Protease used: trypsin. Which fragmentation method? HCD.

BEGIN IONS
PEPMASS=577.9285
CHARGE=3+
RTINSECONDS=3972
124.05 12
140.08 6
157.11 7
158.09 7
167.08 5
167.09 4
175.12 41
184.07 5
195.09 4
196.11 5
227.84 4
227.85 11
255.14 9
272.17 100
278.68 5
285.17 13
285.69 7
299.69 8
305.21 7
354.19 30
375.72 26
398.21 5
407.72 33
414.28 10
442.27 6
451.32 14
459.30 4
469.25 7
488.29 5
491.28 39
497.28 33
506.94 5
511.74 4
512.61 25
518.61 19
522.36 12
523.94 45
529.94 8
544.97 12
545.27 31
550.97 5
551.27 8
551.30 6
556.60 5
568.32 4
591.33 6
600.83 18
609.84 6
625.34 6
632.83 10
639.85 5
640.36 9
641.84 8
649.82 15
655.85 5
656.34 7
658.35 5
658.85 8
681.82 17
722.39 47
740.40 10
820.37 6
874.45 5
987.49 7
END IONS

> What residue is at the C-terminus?
Arginine [R].

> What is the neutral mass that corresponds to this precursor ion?
Taking the proton mass 1.00728 off the m/z and then multiplying by 3 gives 1730.764 Da.

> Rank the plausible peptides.
[+304.2071]-HRM[+15.9949]S[+79.9663]PGVAGS[+79.9663]PR
Match probability: 0.99

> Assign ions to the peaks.
- 175.12: y1
- 272.17: y2
- 820.37: y8
- 442.27: b1
- 299.69: b2^2
- 157.11: y1-H2O
- 158.09: y1-NH3
- 255.14: y2-NH3
- 398.21: y4-H3PO4
- 469.25: y5-H3PO4
- 568.32: y6-H3PO4
- 625.34: y7-H3PO4
- 722.39: y8-H3PO4
- 407.72: b4-H3PO4^2
- 681.82: b10-H3PO4^2
- 414.28: a1
- 545.27: p-H3PO4^3
- 556.60: p-CH4SO^3
- 305.21: tag ion